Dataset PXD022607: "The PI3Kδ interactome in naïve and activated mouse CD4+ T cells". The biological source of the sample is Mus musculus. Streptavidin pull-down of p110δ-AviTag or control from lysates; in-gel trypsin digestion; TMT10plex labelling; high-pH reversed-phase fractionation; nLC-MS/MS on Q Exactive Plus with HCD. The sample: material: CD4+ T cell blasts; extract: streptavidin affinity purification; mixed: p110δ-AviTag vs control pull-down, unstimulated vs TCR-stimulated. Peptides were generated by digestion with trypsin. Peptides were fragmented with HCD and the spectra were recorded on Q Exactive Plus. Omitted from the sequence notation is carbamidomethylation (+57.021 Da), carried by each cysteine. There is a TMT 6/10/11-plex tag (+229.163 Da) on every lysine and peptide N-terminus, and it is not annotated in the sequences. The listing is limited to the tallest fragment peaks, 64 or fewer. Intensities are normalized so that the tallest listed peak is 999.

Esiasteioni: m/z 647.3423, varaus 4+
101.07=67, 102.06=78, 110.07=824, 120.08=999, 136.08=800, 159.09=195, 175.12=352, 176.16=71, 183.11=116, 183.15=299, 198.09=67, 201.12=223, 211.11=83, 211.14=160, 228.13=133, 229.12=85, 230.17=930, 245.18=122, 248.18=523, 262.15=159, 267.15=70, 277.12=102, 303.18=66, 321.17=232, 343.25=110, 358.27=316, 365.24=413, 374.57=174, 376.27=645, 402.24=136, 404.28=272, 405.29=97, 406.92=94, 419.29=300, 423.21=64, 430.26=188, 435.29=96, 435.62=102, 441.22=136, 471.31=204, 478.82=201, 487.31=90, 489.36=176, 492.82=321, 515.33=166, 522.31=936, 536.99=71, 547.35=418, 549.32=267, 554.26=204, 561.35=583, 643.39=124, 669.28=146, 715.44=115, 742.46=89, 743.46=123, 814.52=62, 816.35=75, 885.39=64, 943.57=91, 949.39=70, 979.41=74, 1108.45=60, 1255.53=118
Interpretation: LKHFHPLFEYFDYESR - 0.99
Modifications: only the fixed ones | Formula: C119[13C]8H178N26[15N]2O30 | Precursor error: -2.8 ppm | Backbone bonds with an ion: 13 of 15 | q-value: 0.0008 | Species: Mus musculus | Neutral mass: 2585.340 Da
Interpreted peaks:
- Imm-E, 102.06
- Imm-H, 110.07
- Imm-F, 120.08
- Imm-Y, 136.08
- y1, 175.12
- intact tag, 230.17
- y2, 262.15
- b1, 343.25
- b5 3+, 374.57
- b6 3+, 406.92
- b3 2+, 419.29
- b4 2+, 492.82
- y4, 554.26
- b5 2+, 561.35
- y5, 669.28
- y6, 816.35
- y7, 979.41
- y8, 1108.45
- y9, 1255.53